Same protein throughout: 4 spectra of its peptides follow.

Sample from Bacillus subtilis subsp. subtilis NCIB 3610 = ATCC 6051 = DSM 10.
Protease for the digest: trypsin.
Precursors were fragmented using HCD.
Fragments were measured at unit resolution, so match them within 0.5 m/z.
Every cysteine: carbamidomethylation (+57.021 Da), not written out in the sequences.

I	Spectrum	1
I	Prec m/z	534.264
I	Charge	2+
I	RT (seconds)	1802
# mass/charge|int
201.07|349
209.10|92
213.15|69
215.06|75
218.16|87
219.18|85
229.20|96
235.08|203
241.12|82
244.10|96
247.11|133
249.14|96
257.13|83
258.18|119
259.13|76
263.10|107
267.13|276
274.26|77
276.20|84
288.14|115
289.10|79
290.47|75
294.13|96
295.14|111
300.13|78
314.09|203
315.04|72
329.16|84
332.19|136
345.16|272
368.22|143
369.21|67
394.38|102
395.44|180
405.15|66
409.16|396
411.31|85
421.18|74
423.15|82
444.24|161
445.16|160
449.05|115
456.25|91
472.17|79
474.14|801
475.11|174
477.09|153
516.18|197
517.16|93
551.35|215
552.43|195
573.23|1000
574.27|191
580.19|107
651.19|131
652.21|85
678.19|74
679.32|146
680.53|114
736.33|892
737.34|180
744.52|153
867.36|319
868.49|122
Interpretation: EAMYVEAVR [almost certain, 99%]
Peak identities: 201.07 = b2, 257.13 = y2-NH3, 274.26 = y2, 314.09 = b3-H2O, 332.19 = b3, 345.16 = y3, 474.14 = y4, 475.11 = y4 isotope, 477.09 = b4-H2O, 573.23 = y5, 574.27 = y5 isotope, 736.33 = y6, 737.34 = y6 isotope, 867.36 = y7, 868.49 = y7 isotope

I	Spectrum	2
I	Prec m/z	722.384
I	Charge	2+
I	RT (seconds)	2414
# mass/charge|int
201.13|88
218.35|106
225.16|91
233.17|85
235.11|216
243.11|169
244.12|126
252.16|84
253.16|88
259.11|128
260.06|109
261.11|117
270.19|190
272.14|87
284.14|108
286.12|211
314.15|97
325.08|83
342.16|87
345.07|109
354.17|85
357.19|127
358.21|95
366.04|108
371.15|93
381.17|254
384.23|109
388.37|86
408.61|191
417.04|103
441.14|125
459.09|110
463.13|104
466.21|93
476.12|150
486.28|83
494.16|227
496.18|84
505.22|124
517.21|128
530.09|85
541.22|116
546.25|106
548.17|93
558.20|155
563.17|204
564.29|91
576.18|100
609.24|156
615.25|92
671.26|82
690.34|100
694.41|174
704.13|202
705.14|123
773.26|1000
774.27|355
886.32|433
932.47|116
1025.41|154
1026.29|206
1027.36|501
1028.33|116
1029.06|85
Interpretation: SEQNVIPLPYQR [almost certain, 99%]
Peak identities: 345.07 = b3, 441.14 = b4-H2O, 459.09 = b4, 466.21 = y3, 530.09 = a5, 541.22 = b5-NH3, 558.20 = b5, 563.17 = y4, 564.29 = y4 isotope, 671.26 = b6, 773.26 = y6, 774.27 = y6 isotope, 886.32 = y7

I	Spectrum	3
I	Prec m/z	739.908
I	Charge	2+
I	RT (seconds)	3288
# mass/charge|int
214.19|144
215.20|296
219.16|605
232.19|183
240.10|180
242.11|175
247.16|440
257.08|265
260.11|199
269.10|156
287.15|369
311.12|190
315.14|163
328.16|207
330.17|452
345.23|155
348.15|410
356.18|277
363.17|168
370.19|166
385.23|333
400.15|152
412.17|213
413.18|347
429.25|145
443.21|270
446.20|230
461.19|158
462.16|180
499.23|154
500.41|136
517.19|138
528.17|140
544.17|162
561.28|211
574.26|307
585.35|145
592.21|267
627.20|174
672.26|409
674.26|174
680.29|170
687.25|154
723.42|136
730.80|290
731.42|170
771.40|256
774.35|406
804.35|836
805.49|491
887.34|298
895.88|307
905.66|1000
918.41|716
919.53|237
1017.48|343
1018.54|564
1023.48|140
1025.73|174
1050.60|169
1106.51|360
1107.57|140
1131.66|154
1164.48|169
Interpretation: FSQVVLMIDGITR [almost certain, 99%]
Peak identities: 363.17 = b3, 446.20 = y4, 462.16 = b4, 544.17 = b5-NH3 or y5-NH3, 561.28 = y5 or b5, 674.26 = y6 or b6, 730.80 = precursor-H2O++, 918.41 = y8, 919.53 = y8 isotope, 1017.48 = y9

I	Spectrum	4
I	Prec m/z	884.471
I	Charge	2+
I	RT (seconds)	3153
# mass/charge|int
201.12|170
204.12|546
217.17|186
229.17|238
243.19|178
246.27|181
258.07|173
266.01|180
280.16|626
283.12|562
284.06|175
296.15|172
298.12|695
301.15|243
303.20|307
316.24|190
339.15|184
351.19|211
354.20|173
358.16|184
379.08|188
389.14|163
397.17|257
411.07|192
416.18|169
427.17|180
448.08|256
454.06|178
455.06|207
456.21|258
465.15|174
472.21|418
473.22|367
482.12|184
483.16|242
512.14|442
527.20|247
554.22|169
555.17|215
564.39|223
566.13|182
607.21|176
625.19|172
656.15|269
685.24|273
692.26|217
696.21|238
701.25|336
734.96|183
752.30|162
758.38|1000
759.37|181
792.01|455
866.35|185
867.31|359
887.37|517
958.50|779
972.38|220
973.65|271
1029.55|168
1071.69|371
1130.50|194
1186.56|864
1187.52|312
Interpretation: NAPVTVDLAEGPMGLVGK [almost certain, 99%]
Peak identities: 204.12 = y2, 266.01 = b3-NH3, 283.12 = b3, 303.20 = y3, 354.20 = a4, 416.18 = y4, 456.21 = y5-NH3, 465.15 = b5-H2O, 483.16 = b5, 554.22 = a6, 701.25 = y7, 758.38 = y8, 759.37 = y8 isotope, 792.01 = y16++, 887.37 = y9, 958.50 = y10, 1071.69 = y11, 1186.56 = y12, 1187.52 = y12 isotope

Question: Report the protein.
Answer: ESX secretion system protein YukB (yukB, C0SPA7).

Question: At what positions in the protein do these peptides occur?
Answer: NAPVTVDLAEGPMGLVGK (409-426), EAMYVEAVR (1361-1369), FSQVVLMIDGITR (1378-1390), SEQNVIPLPYQR (1450-1461).

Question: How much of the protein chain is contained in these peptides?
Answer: A total of 52 of 1495 residues (3%).